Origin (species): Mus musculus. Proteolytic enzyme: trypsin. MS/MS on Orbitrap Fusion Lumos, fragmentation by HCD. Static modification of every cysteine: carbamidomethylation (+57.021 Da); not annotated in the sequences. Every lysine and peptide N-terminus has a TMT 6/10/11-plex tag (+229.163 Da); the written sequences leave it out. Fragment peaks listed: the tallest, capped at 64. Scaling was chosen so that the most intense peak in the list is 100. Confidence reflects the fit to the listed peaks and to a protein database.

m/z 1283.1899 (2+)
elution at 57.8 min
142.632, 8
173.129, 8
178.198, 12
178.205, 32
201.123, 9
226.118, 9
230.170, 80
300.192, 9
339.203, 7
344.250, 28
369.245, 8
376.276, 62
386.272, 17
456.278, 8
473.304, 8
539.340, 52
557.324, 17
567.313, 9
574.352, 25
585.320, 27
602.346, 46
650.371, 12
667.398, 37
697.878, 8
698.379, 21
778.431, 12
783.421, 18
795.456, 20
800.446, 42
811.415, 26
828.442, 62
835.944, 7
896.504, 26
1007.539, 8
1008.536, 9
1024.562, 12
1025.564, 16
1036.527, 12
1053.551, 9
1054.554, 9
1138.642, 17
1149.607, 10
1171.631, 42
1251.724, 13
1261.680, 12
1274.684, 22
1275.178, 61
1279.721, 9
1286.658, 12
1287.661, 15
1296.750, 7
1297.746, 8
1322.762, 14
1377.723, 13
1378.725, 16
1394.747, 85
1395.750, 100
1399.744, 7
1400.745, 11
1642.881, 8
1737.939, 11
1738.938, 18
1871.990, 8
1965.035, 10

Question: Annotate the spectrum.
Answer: 376.276 = y1 | 539.340 = y2 | 667.398 = y3 | 795.456 = y4 | 896.504 = y5 | 1024.562 = y6 | 1171.631 = y7 | 1286.658 = y8 | 1399.744 = y9 | 1737.939 = y12 | 386.272 = b1 | 473.304 = b2 | 602.346 = b3 | 828.442 = b5 | 1053.551 = b7 | 1279.721 = b9 | 1394.747 = b10 | 697.878 = b10++ | 650.371 = y3-NH3 | 778.431 = y4-NH3 | 1007.539 = y6-NH3 | 456.278 = b2-NH3 | 585.320 = b3-NH3 | 811.415 = b5-NH3 | 1036.527 = b7-NH3 | 1149.607 = b8-NH3 | 1377.723 = b10-NH3 | 574.352 = a3 | 800.446 = a5 | 1025.564 = a7 | 1251.724 = a9 | 1274.684 = precursor-NH3++ | 226.118 = internal PQ | 339.203 = internal PQI | 567.313 = internal PQILD | 230.170 = whole tag | 1008.536 = y6-NH3 13C | 1054.554 = b7 13C | 1275.178 = precursor-NH3++ 13C | 1287.661 = y8 13C | 1378.725 = b10-NH3 13C | 1395.750 = b10 13C | 1400.745 = y9 13C | 1738.938 = y12 13C

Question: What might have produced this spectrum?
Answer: RSEPEPQILDFQTQQYK
Confidence in the match: high, 99%

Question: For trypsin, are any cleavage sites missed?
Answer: The chain stayed uncut after R1, which makes 1.

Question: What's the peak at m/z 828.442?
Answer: The ion at m/z 828.442 is b5, corresponding to the first 5 residues (RSEPE), charge 1+.

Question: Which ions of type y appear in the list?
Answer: y1, y2, y3, y4, y5, y6, y7, y8, y9 and y12.

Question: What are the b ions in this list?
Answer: b1, b2, b3, b5, b7, b9 and b10.